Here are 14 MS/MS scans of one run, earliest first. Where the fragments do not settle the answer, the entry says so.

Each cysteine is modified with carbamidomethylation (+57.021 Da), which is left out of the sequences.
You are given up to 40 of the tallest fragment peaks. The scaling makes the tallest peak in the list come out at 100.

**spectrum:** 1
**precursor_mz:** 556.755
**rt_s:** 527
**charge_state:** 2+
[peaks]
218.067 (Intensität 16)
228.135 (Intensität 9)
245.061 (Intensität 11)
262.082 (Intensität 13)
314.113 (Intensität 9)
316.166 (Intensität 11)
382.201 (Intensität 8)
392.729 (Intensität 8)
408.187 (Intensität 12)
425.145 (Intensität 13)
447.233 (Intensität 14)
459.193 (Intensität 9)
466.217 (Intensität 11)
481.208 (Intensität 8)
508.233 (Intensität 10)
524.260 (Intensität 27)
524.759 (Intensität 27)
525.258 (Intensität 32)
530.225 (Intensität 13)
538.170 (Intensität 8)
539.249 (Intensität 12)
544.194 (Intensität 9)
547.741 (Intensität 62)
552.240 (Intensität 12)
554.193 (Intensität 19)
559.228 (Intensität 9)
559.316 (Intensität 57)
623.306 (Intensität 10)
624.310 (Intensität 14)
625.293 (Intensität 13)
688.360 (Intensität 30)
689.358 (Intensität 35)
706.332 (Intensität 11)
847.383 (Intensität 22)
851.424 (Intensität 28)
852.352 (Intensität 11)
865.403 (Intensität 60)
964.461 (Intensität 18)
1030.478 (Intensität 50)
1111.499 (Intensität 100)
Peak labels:
  559.316 y5
  688.360 y6
  851.424 y7
  262.082 b2
  425.145 b3
  554.193 b4
  852.352 b7
  245.061 b2-NH3
  547.741 precursor-H2O²⁺
Hits:
1. M[Oxidation]NYELNANK (0.99)
PTMs: oxidation on M1; Species: Saccharomyces cerevisiae

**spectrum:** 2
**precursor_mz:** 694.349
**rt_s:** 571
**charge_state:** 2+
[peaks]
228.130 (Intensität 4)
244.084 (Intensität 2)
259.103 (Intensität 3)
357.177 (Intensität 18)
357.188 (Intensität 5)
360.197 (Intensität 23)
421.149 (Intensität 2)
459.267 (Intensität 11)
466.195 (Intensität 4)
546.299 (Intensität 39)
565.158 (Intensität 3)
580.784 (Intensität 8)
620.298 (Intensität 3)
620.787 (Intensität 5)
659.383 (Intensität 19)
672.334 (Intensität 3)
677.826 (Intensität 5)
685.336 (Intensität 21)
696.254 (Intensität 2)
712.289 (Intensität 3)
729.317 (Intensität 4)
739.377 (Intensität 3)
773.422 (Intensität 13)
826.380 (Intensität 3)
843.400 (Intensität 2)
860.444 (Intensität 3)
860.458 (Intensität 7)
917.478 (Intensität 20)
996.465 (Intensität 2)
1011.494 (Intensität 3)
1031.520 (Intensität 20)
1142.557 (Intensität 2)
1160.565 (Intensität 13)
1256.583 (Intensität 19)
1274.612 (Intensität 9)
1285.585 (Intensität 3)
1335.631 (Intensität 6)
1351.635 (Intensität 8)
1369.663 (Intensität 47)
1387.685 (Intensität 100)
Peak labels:
  360.197 y3
  459.267 y4
  546.299 y5
  659.383 y6
  773.422 y7
  860.458 y8
  917.478 y9
  1031.520 y10
  1160.565 y11
  580.784 y11²⁺
  1274.612 y12
  357.177 b3
  729.317 b7
  1142.557 y11-H2O
  712.289 b7-NH3
  1387.685 precursor
  259.103 internal-NGS
Hits:
1. INENGSNLSVGQR (0.99)
PTMs: none; Species: Saccharomyces cerevisiae

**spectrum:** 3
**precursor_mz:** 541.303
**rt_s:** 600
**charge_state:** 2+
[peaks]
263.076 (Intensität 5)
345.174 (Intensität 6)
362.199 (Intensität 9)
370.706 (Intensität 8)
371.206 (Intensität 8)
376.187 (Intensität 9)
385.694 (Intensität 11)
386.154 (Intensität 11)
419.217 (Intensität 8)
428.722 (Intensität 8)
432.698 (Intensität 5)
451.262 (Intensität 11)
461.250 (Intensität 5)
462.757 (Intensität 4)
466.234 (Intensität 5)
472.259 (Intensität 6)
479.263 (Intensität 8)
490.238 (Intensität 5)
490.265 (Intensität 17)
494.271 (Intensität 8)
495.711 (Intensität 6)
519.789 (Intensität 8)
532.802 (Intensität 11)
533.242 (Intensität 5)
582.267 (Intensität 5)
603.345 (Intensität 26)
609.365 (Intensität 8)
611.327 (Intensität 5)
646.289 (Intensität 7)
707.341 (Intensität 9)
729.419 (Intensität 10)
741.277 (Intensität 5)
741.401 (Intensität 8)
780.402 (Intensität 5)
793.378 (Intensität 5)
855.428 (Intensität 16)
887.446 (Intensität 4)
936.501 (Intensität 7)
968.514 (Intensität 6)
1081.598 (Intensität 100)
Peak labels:
  362.199 y3
  490.265 y4
  603.345 y5
  370.706 y6²⁺
  855.428 y7
  968.514 y8
  479.263 b4
  345.174 y3-NH3
  472.259 y4-H2O
  419.217 y7-H2O²⁺
  461.250 b4-H2O
  1081.598 precursor
Hits:
1. LLDHLQNTK (0.99)
PTMs: none; Species: Saccharomyces cerevisiae

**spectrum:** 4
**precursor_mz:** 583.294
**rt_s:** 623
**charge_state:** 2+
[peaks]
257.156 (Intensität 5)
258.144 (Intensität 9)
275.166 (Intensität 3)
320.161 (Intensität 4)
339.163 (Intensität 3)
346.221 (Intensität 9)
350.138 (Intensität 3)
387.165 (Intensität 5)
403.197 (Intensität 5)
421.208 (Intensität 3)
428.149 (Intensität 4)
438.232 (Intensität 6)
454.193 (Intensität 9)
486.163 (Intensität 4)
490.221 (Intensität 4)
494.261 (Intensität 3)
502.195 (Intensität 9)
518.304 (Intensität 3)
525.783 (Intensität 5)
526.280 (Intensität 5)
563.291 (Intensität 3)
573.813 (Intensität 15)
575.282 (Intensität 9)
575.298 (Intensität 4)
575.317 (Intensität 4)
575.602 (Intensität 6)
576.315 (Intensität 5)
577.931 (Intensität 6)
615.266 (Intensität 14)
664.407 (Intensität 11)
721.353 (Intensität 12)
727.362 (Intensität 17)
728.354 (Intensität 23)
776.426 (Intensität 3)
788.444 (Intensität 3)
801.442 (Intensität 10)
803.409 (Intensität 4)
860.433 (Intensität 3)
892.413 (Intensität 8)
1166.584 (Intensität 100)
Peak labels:
  275.166 y2
  438.232 y3
  664.407 y5
  525.783 y8²⁺
  387.165 b3
  502.195 b4
  615.266 b5
  728.354 b6
  258.144 y2-NH3
  421.208 y3-NH3
  526.280 y8²⁺ M+1
Hits:
1. DRDDLIYQK (0.99)
PTMs: none; Species: Saccharomyces cerevisiae

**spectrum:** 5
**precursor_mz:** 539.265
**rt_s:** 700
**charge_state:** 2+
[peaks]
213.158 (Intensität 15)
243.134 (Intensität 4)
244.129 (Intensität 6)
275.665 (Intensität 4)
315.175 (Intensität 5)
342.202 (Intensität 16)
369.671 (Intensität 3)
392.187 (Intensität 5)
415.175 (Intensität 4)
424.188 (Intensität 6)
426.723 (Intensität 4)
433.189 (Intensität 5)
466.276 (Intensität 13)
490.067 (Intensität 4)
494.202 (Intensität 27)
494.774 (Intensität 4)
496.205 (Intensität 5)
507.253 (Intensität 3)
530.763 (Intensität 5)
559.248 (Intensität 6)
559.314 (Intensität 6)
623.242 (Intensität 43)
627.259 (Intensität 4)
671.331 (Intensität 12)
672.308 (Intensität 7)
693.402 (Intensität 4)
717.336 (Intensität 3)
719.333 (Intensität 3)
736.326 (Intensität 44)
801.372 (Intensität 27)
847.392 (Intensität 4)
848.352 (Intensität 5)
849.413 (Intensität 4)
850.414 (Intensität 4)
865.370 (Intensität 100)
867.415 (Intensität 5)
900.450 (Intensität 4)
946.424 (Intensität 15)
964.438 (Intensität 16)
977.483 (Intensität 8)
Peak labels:
  494.202 y4
  623.242 y5
  736.326 y6
  865.370 y7
  433.189 y7²⁺
  964.438 y8
  213.158 b2
  342.202 b3
  315.175 y3-CH4SO
  559.248 y5-CH4SO
  801.372 y7-CH4SO
  848.352 y7-NH3
  424.188 y7-H2O²⁺
  946.424 y8-H2O
  243.134 internal-EL
Hits:
1. LVELEDM[Oxidation]GR (0.99)
PTMs: oxidation on M7; Species: Saccharomyces cerevisiae

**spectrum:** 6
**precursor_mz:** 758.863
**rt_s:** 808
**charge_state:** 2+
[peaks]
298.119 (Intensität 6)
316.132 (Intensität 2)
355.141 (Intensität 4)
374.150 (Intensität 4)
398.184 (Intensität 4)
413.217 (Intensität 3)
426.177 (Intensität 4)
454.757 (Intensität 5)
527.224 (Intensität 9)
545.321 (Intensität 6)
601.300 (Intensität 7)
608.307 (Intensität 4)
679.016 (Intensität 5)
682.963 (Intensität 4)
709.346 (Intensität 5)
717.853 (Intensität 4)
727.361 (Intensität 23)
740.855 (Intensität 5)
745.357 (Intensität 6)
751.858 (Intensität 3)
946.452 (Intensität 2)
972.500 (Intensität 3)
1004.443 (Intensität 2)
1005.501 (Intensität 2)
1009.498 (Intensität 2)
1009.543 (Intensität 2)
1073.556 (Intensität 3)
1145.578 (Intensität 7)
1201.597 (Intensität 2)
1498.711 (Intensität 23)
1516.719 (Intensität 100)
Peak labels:
  608.307 y5
  745.357 y6
  972.500 y8
  1073.556 y9
  1201.597 y11
  601.300 y11²⁺
  316.132 b2
  727.361 y6-H2O
  1009.543 y9-CH4SO
  298.119 b2-H2O
  355.141 b3-H2O
  426.177 b4-H2O
  527.224 b5-H2O
  1516.719 precursor
Hits:
1. EWGATNLHLSNM[Oxidation]K (0.90)
PTMs: oxidation on M12; Species: Saccharomyces cerevisiae

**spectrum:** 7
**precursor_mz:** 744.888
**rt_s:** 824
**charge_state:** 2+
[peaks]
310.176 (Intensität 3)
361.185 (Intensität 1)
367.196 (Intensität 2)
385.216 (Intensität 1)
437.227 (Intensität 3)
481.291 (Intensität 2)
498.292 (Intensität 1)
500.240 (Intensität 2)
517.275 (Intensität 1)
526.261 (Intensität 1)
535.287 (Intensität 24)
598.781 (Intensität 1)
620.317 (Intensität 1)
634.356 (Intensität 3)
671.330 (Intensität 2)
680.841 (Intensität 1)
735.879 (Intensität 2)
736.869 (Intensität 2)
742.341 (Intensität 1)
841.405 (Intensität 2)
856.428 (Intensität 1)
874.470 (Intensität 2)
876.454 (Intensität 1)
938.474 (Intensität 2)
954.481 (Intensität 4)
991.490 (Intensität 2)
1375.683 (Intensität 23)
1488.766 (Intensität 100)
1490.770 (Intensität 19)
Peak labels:
  310.176 y2
  535.287 y4
  634.356 y5
  876.454 y7
  991.490 y8
  1375.683 y12
  498.292 b5
  954.481 b9
  517.275 y4-H2O
  367.196 b4-H2O
  735.879 precursor-H2O²⁺
  1488.766 precursor
Hits:
1. LPSSLDQNVPQYK (0.99)
PTMs: none; Species: Saccharomyces cerevisiae

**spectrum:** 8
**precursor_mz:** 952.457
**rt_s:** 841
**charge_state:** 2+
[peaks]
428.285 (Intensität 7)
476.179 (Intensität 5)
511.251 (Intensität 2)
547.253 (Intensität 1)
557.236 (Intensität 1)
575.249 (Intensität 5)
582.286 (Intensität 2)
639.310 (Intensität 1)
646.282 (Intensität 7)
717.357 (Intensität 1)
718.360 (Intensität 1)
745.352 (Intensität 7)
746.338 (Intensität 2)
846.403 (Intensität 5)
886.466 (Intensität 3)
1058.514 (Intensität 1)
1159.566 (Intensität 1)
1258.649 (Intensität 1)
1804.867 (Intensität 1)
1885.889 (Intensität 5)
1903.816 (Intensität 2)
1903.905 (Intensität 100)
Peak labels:
  428.285 y4
  886.466 y9
  1058.514 y11
  1159.566 y12
  1258.649 y13
  476.179 b5
  575.249 b6
  646.282 b7
  745.352 b8
  846.403 b9
  511.251 b6-CH4SO
  557.236 b6-H2O
  582.286 b7-CH4SO
  547.253 a6
  717.357 a8
  1903.905 precursor
Hits:
1. GM[Oxidation]GDVVAVTGDGTNDAPALK (0.90)
PTMs: oxidation on M2; Species: Saccharomyces cerevisiae

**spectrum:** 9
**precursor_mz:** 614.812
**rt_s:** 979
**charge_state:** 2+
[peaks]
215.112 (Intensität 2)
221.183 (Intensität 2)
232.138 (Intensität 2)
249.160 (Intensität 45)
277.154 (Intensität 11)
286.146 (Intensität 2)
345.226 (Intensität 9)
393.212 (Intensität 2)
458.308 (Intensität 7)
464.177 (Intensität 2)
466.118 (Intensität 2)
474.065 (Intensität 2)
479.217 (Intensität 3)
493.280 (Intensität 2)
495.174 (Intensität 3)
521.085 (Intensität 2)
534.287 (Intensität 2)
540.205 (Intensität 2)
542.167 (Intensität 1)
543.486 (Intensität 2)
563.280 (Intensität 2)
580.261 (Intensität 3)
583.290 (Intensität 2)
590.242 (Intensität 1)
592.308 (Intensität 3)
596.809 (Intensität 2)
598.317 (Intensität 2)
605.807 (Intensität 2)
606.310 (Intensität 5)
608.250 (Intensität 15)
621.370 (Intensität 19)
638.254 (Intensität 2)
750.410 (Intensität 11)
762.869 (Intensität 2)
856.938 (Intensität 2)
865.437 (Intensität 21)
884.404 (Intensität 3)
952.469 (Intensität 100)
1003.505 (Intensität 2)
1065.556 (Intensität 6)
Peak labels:
  232.138 y2
  345.226 y3
  458.308 y4
  621.370 y5
  750.410 y6
  865.437 y7
  952.469 y8
  1065.556 y9
  277.154 b2
  479.217 b4
  608.250 b5
  884.404 b7
  215.112 y2-NH3
  590.242 b5-H2O
  249.160 a2
  580.261 a5
  605.807 precursor-H2O²⁺
  606.310 precursor-NH3²⁺
  495.174 internal-SDEY
Hits:
1. YISDEYLIGR (0.99)
PTMs: none; Species: Saccharomyces cerevisiae

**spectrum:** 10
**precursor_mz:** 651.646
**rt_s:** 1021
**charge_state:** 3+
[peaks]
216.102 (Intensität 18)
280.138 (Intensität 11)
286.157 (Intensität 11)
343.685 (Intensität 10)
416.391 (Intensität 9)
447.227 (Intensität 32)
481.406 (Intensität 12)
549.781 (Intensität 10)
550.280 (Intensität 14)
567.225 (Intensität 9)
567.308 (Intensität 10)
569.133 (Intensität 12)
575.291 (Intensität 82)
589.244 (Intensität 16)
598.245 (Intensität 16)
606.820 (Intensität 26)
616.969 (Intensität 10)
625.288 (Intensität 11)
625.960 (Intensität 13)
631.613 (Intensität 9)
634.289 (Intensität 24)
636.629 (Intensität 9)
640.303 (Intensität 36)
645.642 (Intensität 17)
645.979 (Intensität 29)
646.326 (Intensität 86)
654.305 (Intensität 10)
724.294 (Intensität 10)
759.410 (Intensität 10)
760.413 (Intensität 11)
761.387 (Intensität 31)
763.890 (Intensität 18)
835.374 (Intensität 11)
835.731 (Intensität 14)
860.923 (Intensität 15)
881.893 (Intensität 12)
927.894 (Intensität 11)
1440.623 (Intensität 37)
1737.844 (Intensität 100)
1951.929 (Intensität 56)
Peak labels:
  343.685 y5²⁺
  549.781 y9²⁺
  761.387 y12²⁺
  1737.844 y14
  216.102 b2
  860.923 y14-NH3²⁺
  724.294 b6-H2O
  645.642 precursor-H2O³⁺
  645.979 precursor-NH3³⁺
Hits:
1. SQSEYFIPISDPEERR (0.90)
PTMs: none; Species: Saccharomyces cerevisiae

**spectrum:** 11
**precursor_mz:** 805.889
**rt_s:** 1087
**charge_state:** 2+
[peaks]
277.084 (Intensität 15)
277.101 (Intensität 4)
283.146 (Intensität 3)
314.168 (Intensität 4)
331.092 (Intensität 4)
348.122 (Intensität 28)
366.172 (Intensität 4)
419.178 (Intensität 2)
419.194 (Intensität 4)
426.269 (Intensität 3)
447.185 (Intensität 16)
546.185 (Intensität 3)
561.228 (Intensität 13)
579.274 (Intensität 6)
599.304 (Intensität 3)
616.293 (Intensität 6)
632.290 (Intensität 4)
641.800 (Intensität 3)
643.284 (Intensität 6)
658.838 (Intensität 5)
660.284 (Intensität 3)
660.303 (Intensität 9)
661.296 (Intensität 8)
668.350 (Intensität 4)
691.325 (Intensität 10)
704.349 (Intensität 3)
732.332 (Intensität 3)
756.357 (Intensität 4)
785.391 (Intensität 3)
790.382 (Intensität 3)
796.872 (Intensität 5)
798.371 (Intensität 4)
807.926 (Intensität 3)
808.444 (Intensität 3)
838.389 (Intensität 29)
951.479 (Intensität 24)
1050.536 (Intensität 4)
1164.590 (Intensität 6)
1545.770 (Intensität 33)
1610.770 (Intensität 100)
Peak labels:
  691.325 y6
  838.389 y7
  951.479 y8
  1050.536 y9
  1164.590 y10
  277.084 b2
  348.122 b3
  447.185 b4
  561.228 b5
  660.303 b6
  658.838 y12-H2O²⁺
  643.284 b6-NH3
  756.357 b7-NH3
  419.194 a4
  796.872 precursor-H2O²⁺
  1610.770 precursor
  426.269 internal-VNVI
Hits:
1. M[Oxidation]EAVNVIFNDDSIK (0.99)
PTMs: oxidation on M1; Species: Saccharomyces cerevisiae

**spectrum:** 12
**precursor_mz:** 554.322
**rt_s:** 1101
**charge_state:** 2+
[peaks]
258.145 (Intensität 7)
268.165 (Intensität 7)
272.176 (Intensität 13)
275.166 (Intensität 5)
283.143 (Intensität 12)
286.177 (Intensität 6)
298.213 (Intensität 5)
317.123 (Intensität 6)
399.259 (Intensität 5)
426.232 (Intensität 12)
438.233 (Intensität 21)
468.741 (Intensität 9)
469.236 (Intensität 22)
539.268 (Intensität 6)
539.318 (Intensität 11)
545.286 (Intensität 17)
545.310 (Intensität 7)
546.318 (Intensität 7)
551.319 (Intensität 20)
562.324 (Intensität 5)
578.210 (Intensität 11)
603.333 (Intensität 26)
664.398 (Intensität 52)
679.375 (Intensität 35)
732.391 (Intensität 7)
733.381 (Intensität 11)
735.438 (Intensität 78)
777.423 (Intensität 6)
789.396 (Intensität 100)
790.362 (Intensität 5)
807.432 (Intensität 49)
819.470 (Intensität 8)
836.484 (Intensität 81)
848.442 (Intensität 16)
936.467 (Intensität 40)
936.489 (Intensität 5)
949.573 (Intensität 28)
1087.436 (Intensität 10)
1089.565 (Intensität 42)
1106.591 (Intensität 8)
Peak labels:
  275.166 y2
  438.233 y3
  551.319 y4
  664.398 y5
  735.438 y6
  836.484 y7
  949.573 y8
  258.145 y2-NH3
  819.470 y7-NH3
  426.232 b5-H2O
  539.318 b6-H2O
  545.310 precursor-H2O²⁺
  268.165 internal-ALT-H2O
  286.177 internal-ALT
  298.213 internal-ALI
  399.259 internal-LTAL
Hits:
1. SALTALIYQK (0.99)
PTMs: none; Species: Saccharomyces cerevisiae

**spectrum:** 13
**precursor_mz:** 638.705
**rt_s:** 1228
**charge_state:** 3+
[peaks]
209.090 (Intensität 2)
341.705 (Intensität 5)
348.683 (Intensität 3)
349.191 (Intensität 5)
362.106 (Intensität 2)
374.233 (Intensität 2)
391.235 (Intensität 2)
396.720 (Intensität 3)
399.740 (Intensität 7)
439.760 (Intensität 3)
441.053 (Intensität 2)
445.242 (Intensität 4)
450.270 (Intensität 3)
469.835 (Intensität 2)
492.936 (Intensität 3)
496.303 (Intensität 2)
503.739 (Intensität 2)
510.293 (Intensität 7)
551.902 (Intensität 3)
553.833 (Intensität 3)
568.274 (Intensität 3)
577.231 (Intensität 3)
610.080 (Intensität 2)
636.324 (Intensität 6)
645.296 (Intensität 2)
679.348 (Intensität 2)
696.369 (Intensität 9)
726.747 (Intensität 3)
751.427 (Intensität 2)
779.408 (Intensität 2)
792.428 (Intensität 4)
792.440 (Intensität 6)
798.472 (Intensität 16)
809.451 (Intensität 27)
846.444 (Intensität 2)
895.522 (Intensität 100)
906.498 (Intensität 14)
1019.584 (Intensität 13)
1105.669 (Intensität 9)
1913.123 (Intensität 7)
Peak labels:
  374.233 y3
  798.472 y7
  399.740 y7²⁺
  895.522 y8
  1105.669 y10
  696.369 b6
  348.683 b6²⁺
  809.451 b7
  906.498 b8
  1019.584 b9
  510.293 b9²⁺
  439.760 y8-NH3²⁺
  496.303 y9-NH3²⁺
  679.348 b6-NH3
  792.428 b7-NH3
  396.720 b7-NH3²⁺
  445.242 b8-NH3²⁺
Hits:
1. IKDPNQLPLPPVDLNIK (0.90)
PTMs: none; Species: Saccharomyces cerevisiae

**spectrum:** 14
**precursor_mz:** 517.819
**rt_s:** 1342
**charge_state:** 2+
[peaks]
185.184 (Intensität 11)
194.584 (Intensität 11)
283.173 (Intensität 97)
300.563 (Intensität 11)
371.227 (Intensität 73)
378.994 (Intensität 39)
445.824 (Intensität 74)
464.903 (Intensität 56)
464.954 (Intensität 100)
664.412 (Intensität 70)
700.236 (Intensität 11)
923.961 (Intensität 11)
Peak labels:
  664.412 y5
  371.227 b3
Hits:
1. EIKTIKFR (0.60)

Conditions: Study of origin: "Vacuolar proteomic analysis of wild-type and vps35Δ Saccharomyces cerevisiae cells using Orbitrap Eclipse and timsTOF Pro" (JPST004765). Organism: Saccharomyces cerevisiae. Label-free proteomics of vacuoles isolated from wild-type and vps35Δ (retromer-deficient) Saccharomyces cerevisiae BY4741 cells harvested at stationary phase. The aim is to identify retromer cargoes that accumulate on vacuoles when retromer fails and that promote vacuolar membrane curvature linked to lipid droplet degradation. Vacuoles isolated from stationary-phase yeast cells; label-free LC-MS/MS acquired on Orbitrap Eclipse and timsTOF Pro for cross-validation. Sample details: strain: BY4741; material: isolated vacuoles; genotype: wild type; time: stationary phase. The sample was digested using trypsin.